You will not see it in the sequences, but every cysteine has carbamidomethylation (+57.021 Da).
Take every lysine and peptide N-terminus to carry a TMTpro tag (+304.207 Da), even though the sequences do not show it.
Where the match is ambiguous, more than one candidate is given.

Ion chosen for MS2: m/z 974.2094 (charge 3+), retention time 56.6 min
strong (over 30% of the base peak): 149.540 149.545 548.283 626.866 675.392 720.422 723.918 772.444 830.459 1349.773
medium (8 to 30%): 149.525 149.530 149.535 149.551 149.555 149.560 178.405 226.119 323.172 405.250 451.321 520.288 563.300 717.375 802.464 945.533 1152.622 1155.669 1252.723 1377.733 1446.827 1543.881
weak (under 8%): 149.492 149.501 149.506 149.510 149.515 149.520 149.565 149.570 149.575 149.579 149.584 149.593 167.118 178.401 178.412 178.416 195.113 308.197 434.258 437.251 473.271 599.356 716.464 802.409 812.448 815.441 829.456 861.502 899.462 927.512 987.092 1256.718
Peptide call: EEPGLPPQPQPPPPPLPQPGDK
Estimated confidence: secure, 99%
PTMs: only the fixed ones | Formula: C122[13C]14H212N28[15N]4O38 | Precursor error: +2.5 ppm | Intensity explained: 72% | Bond coverage: 14 of 21 | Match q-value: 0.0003 | Protein: Insulin receptor substrate 2 (IRS2, Q9Y4H2) | Protein's organism: Homo sapiens | Observed mass: 2919.606 Da
Peak assignments: int. PP-CO = 167.118, int. PP = 195.113, int. PQ = 226.119, int. LPP = 308.197, int. PPQ = 323.172, int. PPPL = 405.250, b1 = 434.258, y1 = 451.321, y6++ = 473.271, int. PPQPQ = 548.283, b2 = 563.300, int. PPPPPL = 599.356, y9++ = 626.866, y10++ = 675.392, b4 = 717.375, y4 = 720.422, y11++ = 723.918, y12++ = 772.444, a5 = 802.464, b5-H2O = 812.448, b5 = 830.459, b6 = 927.512, y6 = 945.533, b8 = 1152.622, y8 = 1155.669, y9 = 1252.723, y10 = 1349.773, b10 = 1377.733, y11 = 1446.827, y12 = 1543.881

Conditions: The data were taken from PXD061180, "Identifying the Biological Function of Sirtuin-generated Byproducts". The sample was sourced from Homo sapiens. Protease used: trypsin. Spectra from Orbitrap Fusion Lumos, fragmentation method HCD.